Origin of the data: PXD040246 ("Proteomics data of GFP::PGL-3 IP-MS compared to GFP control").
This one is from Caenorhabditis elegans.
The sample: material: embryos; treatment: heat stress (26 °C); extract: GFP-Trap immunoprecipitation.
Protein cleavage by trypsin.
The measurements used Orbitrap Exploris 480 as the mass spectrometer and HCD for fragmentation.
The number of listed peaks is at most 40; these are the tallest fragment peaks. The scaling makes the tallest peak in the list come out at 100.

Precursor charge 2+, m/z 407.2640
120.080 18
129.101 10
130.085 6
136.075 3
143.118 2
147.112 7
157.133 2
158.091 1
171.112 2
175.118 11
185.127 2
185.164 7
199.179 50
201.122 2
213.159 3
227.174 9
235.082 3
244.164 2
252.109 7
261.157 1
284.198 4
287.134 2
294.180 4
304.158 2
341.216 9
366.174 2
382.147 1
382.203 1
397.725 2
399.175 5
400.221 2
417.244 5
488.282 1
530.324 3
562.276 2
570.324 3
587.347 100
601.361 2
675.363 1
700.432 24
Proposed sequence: IIGLLER
Assignment confidence: leaning, 80%
Alternatives: LIGIIER (doubtful, 20%)
Annotation for the first candidate: 587.347 -> y_5, 199.179 -> a_2, 700.432 -> y_6, 175.118 -> y_1, 227.174 -> b_2, 417.244 -> y_3, 284.198 -> b_3, 294.180 -> y_5^2, 530.324 -> y_4, 570.324 -> y_5-NH3, 171.112 -> int(IG), 287.134 -> y_2-NH3, 400.221 -> y_3-NH3, 143.118 -> int(IG-CO), 304.158 -> y_2, 158.091 -> y_1-NH3